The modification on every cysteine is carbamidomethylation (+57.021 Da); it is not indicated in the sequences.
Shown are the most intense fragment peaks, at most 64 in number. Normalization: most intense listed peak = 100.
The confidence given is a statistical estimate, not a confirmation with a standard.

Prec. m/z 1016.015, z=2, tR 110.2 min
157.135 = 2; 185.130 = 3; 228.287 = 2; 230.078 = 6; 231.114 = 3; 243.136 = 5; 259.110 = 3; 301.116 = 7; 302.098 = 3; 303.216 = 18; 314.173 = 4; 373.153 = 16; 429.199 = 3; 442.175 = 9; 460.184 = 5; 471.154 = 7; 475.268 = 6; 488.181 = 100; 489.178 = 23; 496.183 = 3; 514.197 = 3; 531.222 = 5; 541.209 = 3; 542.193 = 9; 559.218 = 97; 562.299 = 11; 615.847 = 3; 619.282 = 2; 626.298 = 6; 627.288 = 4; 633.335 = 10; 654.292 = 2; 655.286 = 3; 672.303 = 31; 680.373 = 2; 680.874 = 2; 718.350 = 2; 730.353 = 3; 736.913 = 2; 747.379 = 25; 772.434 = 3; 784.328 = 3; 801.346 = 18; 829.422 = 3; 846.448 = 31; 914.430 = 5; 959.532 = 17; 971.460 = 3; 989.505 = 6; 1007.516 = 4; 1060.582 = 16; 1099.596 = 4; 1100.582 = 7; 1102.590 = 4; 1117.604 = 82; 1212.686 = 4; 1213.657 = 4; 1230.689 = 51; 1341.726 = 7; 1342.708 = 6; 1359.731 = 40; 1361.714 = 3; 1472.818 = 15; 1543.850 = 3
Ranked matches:
1. [-17.0265]-QFNDALELGTIVNASGDRK [near certain]
Mods: cyclisation to pyroglutamate on the N-terminus
Chemical formula: C87H139N25O31
Calculated monoisotopic mass: 2030.0069 Da
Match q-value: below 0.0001
Residues whose order the peaks leave open: Q1-F2, G16-D17, R18-K19
Ion assignments: 488.181 is b4 | 559.218 is b5 | 1117.604 is y11 | 1230.689 is y12 | 1359.731 is y13 | 846.448 is y8 | 672.303 is b6 | 747.379 is y7 | 801.346 is b7 | 303.216 is y2 | 959.532 is y9 | 1060.582 is y10 | 373.153 is b3 | 1472.818 is y14 | 562.299 is y5 | 633.335 is y6 | 542.193 is b5-17 | 471.154 is b4-17 | 301.116 is internal NDA | 1100.582 is y11-17 | 1341.726 is y13-18 | 475.268 is y4 | 230.078 is internal ND | 1342.708 is y13-17 | 460.184 is a4 | 243.136 is internal LE | 914.430 is b8 | 531.222 is a5 | 1099.596 is y11-18 | 1213.657 is y12-17 | 314.173 is internal ALE | 1212.686 is y12-18 | 259.110 is b2 | 772.434 is y15^2+ | 615.847 is y12^2+ | 730.353 is y7-17 | 185.130 is internal AL | 1543.850 is y15 | 541.209 is b5-18 | 971.460 is b9 | 231.114 is a2 | 829.422 is y8-17 | 429.199 is internal DALE | 736.913 is y14^2+ | 680.874 is y13^2+ 13C | 654.292 is b6-18 | 680.373 is y13^2+ | 157.135 is internal AL-28

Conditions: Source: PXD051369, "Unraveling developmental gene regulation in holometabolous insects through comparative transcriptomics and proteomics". Sampled organism(s): Bombyx mori. Sample details: material: whole animal; time: egg, freshly laid (white); stage: egg. Cleaved with trypsin. Instrument and fragmentation method: Orbitrap Exploris 480, HCD.